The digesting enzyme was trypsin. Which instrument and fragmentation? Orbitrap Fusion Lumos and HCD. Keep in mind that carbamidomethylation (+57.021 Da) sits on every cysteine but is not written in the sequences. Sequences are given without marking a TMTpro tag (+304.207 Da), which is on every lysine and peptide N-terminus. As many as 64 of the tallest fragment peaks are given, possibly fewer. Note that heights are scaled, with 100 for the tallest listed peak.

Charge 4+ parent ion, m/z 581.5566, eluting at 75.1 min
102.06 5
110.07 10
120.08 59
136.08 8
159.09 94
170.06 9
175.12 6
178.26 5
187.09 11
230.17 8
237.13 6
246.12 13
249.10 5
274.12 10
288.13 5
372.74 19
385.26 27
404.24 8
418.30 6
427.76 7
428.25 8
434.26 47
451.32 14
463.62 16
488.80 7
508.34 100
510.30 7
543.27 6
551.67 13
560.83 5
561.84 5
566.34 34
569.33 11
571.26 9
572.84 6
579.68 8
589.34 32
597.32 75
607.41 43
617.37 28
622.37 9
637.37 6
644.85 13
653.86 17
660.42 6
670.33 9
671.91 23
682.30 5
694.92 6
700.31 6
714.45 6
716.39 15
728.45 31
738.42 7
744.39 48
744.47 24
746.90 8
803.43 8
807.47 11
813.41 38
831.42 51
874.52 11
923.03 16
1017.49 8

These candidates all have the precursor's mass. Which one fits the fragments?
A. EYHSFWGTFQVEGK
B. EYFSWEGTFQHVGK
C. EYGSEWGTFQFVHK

Option B: EYFSWEGTFQHVGK.

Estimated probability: 0.99
Peak annotations: imm. E at 102.06, imm. H at 110.07, imm. F at 120.08, imm. Y at 136.08, imm. W at 159.09, int. HV at 237.13, int. SW-CO at 246.12, int. SW at 274.12, y4++ at 372.74, y5-NH3++ at 428.25, b1+ at 434.26, y1+ at 451.32, y2+ at 508.34, y6++ at 510.30, y7++ at 560.83, a2+ at 569.33, y8++ at 589.34, b2+ at 597.32, y3+ at 607.41, y9-H2O++ at 644.85, y9++ at 653.86, a3+ at 716.39, b3+ at 744.39, y4+ at 744.47, y10++ at 746.90, a4+ at 803.43, b4-H2O+ at 813.41, b4+ at 831.42